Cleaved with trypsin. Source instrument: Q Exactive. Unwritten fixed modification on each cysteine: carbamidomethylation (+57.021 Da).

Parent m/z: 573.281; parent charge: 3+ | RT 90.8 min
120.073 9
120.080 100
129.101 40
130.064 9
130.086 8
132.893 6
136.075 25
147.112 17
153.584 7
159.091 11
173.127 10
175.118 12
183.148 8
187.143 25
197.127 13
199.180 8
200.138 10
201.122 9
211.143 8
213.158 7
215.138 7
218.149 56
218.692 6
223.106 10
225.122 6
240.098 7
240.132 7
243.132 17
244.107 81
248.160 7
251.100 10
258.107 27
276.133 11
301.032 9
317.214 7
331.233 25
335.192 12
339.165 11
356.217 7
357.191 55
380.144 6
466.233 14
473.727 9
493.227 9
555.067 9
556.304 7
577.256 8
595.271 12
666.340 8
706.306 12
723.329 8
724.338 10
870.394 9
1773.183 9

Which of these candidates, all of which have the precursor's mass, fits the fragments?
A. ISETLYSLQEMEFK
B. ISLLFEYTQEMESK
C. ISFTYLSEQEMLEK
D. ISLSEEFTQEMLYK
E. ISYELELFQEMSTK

E - ISYELELFQEMSTK.

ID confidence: almost certain, 99%
Peak labels:
ion	m/z
Imm-F	120.080
y(1)-H2O	129.101
y(1)-NH3	130.086
Imm-Y	136.075
y(1)	147.112
y(3)-H2O++	159.091
a(2)	173.127
b(2)	201.122
y(2)	248.160
y(3)	335.192
internal-LEL	356.217
internal-SYE	380.144
y(4)	466.233
b(4)	493.227
y(5)-H2O	577.256
y(5)	595.271
y(6)-NH3	706.306
y(6)	723.329
y(7)	870.394